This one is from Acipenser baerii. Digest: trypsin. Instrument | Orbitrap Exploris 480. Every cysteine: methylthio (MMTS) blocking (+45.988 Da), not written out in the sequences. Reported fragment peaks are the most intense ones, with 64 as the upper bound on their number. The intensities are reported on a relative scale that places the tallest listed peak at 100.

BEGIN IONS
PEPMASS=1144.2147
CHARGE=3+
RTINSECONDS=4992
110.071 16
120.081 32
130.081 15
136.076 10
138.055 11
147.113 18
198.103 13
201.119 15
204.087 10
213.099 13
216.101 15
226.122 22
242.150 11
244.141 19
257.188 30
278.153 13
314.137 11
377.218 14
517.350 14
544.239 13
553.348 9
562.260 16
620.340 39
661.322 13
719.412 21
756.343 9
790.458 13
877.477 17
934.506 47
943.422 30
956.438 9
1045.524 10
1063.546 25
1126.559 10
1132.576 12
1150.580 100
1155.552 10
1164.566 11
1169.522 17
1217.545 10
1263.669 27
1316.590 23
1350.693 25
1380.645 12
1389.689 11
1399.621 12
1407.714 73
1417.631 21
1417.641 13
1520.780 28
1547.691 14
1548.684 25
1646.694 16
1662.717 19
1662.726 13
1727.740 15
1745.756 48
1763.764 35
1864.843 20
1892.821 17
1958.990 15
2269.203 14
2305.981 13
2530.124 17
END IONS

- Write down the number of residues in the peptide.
  It has 32 residues.

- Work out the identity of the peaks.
  y1 at 147.113, y2 at 278.153, y3 at 377.218, y6 at 620.340, y7 at 719.412, y8 at 790.458, y9 at 877.477, y10 at 934.506, y11 at 1063.546, y12 at 1150.580, y13 at 1263.669, y14 at 1350.693, y15 at 1407.714, y16 at 1520.780, b2 at 201.119, b8 at 943.422, b10 at 1169.522, b11 at 1316.590, b12 at 1417.631, b13 at 1548.684, b14 at 1662.717, b15 at 1763.764, y11-H2O at 1045.524, y12-H2O at 1132.576, y15-H2O at 1389.689, b12-H2O at 1399.621, b15-H2O at 1745.756, b16-H2O at 1892.821, imm F at 120.081

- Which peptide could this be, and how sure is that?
  VTDQNDNRPEFTMNTFLGSISEGSAVGSVVMK
How sure: confident
Lower-ranked matches: none in contention

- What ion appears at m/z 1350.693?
  Assignment for m/z 1350.693: y14, i.e. the last 14 residues (SISEGSAVGSVVMK), charge 1+.